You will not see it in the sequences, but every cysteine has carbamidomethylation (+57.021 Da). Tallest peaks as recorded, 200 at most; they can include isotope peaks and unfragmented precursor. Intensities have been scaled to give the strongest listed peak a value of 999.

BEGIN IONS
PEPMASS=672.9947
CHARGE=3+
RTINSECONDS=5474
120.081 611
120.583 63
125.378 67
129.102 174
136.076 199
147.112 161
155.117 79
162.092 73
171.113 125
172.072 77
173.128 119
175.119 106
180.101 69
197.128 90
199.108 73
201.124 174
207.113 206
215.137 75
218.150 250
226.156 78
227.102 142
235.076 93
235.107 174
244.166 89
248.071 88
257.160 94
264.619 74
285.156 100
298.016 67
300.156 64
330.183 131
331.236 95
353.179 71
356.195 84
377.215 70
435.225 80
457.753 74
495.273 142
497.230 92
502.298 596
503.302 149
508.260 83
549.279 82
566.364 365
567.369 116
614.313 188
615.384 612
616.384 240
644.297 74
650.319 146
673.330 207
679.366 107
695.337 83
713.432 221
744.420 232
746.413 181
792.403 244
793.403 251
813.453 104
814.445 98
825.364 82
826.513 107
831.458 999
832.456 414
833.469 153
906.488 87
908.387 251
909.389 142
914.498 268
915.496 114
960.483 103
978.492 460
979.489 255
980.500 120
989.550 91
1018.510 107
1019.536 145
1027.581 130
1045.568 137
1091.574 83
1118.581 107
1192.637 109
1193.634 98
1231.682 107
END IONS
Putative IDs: {"FSLSCTETLM[Oxidation]SELGNIAK": "secure"}
Modifications: oxidation on M10
Elemental formula: C85H141N21O31S2
Explained intensity: 61%
Bond coverage: 12 of 17
Species: Rattus norvegicus
Precursor neutral mass: 2015.962 Da
Residues the ladder does not order: F1-S2, L3-S4, C5-E7, G14-N15
Peaks accounted for:
imm F 120.081
y1-H2O+ 129.102
y1+ 147.112
internal LG 171.113
internal GN 172.072
internal TL-H2O 197.128
y2-NH3+ 201.124
a2+ 207.113
internal TL 215.137
y2+ 218.150
internal M[Oxidation]S 235.076
b2+ 235.107
internal SC 248.071
internal LGN 285.156
internal ELG 300.156
b3-H2O+ 330.183
y3+ 331.236
internal GNIA 356.195
b4+ 435.225
y5+ 502.298
y5+ 13C 503.302
y6+ 615.384
y6+ 13C 616.384
y7+ 744.420
y8-H2O+ 813.453
y8+ 831.458
y8+ 13C 832.456
b8-H2O+ 908.387
b8-H2O+ 13C 909.389
y9-CH4SO+ 914.498
y9-CH4SO+ 13C 915.496
y9-H2O+ 960.483
y9+ 978.492
y9+ 13C 979.489
y9+ 13C2 980.500
y10-CH4SO+ 1027.581
y10+ 1091.574
y11+ 1192.637
y11+ 13C 1193.634

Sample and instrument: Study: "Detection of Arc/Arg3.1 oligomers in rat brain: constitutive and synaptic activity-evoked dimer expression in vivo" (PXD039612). This sample is of Rattus norvegicus origin. Protease for the digest: trypsin. Tandem mass spectra were obtained on Orbitrap Exploris 480 by means of HCD fragmentation.